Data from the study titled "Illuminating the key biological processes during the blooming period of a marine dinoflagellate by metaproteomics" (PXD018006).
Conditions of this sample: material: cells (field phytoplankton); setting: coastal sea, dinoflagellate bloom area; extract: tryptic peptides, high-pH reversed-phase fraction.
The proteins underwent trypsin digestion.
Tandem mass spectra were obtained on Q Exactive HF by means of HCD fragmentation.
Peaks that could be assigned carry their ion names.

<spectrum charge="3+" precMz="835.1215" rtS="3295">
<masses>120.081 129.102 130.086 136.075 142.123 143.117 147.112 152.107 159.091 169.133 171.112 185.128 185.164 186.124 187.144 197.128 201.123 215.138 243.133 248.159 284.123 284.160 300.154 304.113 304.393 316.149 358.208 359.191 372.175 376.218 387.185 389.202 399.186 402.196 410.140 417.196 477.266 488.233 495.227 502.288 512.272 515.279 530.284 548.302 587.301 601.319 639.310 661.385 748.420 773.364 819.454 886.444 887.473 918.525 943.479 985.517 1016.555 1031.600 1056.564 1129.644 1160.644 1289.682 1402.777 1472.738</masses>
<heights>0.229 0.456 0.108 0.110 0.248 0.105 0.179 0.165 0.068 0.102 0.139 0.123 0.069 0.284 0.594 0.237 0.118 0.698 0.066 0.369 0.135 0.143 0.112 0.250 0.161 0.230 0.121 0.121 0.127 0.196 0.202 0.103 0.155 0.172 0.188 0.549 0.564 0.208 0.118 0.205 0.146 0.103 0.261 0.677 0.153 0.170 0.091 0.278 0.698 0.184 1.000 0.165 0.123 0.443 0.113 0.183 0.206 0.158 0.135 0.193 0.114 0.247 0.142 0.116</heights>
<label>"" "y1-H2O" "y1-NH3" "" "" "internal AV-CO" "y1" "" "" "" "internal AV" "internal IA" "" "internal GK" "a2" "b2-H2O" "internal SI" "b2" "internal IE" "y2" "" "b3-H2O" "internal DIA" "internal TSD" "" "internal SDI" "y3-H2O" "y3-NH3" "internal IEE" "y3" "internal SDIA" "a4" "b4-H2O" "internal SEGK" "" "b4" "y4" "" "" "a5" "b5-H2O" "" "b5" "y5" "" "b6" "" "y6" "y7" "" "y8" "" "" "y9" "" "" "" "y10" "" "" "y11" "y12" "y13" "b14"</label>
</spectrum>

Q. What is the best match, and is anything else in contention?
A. LTSDIAVSEGKIEELVASIATQTK
Confidence: 99%

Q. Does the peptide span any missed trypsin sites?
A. Number missed: 1, directly after K11.

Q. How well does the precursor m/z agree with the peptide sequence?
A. The computed m/z is 835.1216; the error is therefore -0.1 ppm.

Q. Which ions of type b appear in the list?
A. b2, b4, b5, b6 and b14.